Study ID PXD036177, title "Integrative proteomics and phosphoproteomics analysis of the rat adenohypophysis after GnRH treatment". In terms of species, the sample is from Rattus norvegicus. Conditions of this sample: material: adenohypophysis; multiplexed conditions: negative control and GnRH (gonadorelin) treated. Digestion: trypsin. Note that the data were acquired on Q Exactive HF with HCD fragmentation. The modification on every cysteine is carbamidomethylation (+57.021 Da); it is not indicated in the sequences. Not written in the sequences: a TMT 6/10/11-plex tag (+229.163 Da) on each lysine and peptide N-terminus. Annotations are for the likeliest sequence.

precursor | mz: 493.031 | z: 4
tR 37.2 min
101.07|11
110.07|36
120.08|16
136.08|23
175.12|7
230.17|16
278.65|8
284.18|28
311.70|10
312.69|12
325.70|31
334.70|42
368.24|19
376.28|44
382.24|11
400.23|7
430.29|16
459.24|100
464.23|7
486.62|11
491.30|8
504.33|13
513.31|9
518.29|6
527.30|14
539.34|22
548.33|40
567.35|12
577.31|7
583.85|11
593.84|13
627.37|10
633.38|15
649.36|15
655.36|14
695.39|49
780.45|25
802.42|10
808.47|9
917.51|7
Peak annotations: {"376.28": "y(1) +K", "504.33": "y(2) +Q", "633.38": "y(3) +E", "780.45": "y(4) +F", "917.51": "y(5) +H", "593.84": "y(8)²⁺ +GVI", "459.24": "b(3) +GDG", "655.36": "b(5) +PV", "649.36": "y(9)-NH3²⁺", "627.37": "a(5)", "101.07": "Imm-Q", "110.07": "Imm-H", "120.08": "Imm-F", "230.17": "tag ion"}
Peptide matches:
#1 GDGPVQGVIHFEQK [99%]
Chemical formula: C83[13C]8H143N21[15N]2O25
Calculated mass: 1968.0835 Da
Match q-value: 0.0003
Precursor neutral mass: 1968.095 Da
Another precursor seems to contribute: SIHTLFGDK/3 at m/z 492.63, with b(2) 430.29, y(2) 491.30, y(3) 548.33, b(3) 567.35, y(4) 695.39, y(5) 808.47